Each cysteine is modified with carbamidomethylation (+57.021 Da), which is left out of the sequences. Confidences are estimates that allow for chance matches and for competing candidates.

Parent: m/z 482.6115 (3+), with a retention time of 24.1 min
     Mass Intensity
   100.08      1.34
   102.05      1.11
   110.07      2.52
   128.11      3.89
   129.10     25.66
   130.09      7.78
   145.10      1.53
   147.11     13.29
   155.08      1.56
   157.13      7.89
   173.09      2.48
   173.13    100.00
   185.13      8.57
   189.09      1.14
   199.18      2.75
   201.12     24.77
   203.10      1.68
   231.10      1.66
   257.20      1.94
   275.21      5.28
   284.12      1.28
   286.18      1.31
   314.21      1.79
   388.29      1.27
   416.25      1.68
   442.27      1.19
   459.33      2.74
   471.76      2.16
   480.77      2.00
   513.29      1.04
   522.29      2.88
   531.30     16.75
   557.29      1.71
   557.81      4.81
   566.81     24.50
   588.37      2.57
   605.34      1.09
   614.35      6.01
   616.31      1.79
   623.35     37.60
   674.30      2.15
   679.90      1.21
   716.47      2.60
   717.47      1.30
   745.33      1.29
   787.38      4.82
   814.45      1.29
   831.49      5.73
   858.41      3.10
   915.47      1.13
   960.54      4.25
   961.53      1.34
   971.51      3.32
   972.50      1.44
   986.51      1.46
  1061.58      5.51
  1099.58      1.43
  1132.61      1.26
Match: SLLATEDKEALKK - 0.99
PTMs: none; Calculated monoisotopic mass: 1444.8137 Da; Precursor error: -0.7 ppm; Explained intensity: 88%; Bond coverage: 11 of 12; Protein match: Poly [ADP-ribose] polymerase 1 (PARP1, P09874); Taxon: Homo sapiens
Peak assignments: y1 +K 147.11, y2 +K 275.21, y3 +L 388.29, y4 +A 459.33, y5 +E 588.37, y7 +DK 831.49, y7^2 416.25, y8 +E 960.54, y8^2 480.77, y9 +T 1061.58, y9^2 531.30, y10^2 +A 566.81, y11^2 +L 623.35, y12^2 +L 679.90, b2 +SL 201.12, b3 +L 314.21, y1-H2O 129.10, y1-NH3 130.09, y2-H2O 257.20, y5-NH3^2 286.18, y8-H2O^2 471.76, y9-H2O^2 522.29, y10-H2O^2 557.81, y11-H2O^2 614.35, a2 173.13, internal-AT-CO 145.10, internal-AT-H2O 155.08, internal-LA-CO 157.13, internal-AT 173.09, internal-LA 185.13, internal-TE-CO 203.10, internal-TE 231.10, internal-KEAL 442.27, imm E 102.05

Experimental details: The analysed material came from Homo sapiens. Conditions of this sample: method: label-free. The fragmentation method was HCD.